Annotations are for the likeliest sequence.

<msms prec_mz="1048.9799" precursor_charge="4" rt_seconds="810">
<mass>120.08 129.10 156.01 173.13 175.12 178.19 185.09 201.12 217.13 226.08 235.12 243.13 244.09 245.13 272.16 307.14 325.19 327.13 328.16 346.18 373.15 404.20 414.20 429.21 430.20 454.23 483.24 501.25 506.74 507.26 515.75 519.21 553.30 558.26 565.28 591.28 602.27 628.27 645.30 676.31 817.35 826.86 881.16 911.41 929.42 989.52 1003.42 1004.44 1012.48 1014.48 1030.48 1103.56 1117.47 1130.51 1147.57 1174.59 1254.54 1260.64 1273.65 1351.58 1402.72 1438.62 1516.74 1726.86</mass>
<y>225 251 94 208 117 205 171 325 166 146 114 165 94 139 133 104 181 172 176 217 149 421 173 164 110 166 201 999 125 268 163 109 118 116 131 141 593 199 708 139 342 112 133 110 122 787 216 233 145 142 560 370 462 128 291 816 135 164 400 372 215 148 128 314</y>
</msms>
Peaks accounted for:
307.14: y2
404.20: y3
501.25: y4
558.26: y5
645.30: y6
817.35: y8
1003.42: y9
1117.47: y10
1254.54: y11
1351.58: y12
676.31: y12++
1438.62: y13
602.27: b5
1147.57: b10
1260.64: b11
129.10: y1-H2O
483.24: y4-H2O
628.27: y6-NH3
120.08: b2-H2O++
929.42: b8-H2O
1030.48: b9-H2O
515.75: b9-H2O++
565.28: b10-H2O++
173.13: int(TV-CO)
185.09: int(SP)
201.12: int(TV)
217.13: int(PF-CO)
226.08: int(EN-H2O)
235.12: int(PH)
243.13: int(LE)
244.09: int(EN)
245.13: int(PF)
328.16: int(NGGV)
346.18: int(PFT)
414.20: int(LENG)
Best match: KQSEEPFTTVLENGAGMVSSTSFNGGVSPHNWGDSGPPC(cam)K (90%)
Modified residues: carbamidomethylation on C39
Explained intensity: 59%
Backbone bonds with an ion: 14 of 39
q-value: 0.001

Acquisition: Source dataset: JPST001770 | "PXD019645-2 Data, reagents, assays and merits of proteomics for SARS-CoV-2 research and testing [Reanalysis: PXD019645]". Cleavage enzyme: trypsin. Mass spectrometer used: Orbitrap Fusion Lumos.